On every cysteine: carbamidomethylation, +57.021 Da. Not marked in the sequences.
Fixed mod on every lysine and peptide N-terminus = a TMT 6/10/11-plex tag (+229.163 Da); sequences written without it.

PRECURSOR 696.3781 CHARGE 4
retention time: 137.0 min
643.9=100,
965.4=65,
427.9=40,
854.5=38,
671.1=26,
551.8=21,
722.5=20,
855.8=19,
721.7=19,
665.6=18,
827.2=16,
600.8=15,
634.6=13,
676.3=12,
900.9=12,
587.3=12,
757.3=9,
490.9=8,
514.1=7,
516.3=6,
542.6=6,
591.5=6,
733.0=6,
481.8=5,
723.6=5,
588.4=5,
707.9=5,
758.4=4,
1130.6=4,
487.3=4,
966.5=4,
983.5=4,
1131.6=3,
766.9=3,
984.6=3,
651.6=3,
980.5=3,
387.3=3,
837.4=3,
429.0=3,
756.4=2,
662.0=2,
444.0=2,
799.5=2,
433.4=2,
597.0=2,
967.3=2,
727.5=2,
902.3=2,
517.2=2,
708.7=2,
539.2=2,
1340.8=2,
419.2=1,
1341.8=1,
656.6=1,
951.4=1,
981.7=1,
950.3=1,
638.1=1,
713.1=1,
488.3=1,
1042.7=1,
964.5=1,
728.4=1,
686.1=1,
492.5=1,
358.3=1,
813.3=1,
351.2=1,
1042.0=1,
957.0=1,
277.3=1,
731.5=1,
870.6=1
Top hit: IAQWHDPDHLPIFEPGLAELVR
Confidence in the match: almost certain, 99%
Other possibilities: none close
PTMs: only the fixed ones
Formula: C127[13C]4H197N32[15N]O34
Monoisotopic mass: 2781.4805 Da
Precursor mass error: +1.0 ppm
Share of listed intensity explained: 74%
Cleavages seen: 12 of 21
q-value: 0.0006
Source protein: UDP-glucose 6-dehydrogenase (PAPYR_48, A0ABQ8UUQ9)
Location: 432-453
Species: Paratrimastix pyriformis
Order not shown by the fragments: I1-H5, P7-D8, P11-I12, G16-L17, L20-R22
Assignments:
- y3, 387.3
- y8 2+, 427.9
- b5 2+, 433.4
- b6 2+, 490.9
- y4, 516.3
- y4 isotope, 517.2
- b12 3+, 551.8
- y5, 587.3
- y5 isotope, 588.4
- b8 2+, 597.0
- b13 3+, 600.8
- b14 3+, 643.9
- y12-H2O 2+, 662.0
- b9 2+, 665.6
- y12 2+, 671.1
- b15 3+, 676.3
- b10 2+, 721.7
- y7, 757.3
- y7 isotope, 758.4
- b12 2+, 827.2
- y8, 854.5
- b13 2+, 900.9
- b14 2+, 965.4
- b6, 980.5
- b6 isotope, 981.7
- y9, 983.5
- y10, 1130.6
- y10 isotope, 1131.6

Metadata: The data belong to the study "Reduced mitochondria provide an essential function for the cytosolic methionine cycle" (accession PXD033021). Source organism: Paratrimastix pyriformis. Conditions of this sample: material: cells; tmt channels: differential centrifugation subcellular fractions (LOPIT). Proteolytic enzyme: trypsin. MS/MS on Orbitrap Fusion, fragmentation by CID. Fragment tolerance: 0.5 m/z.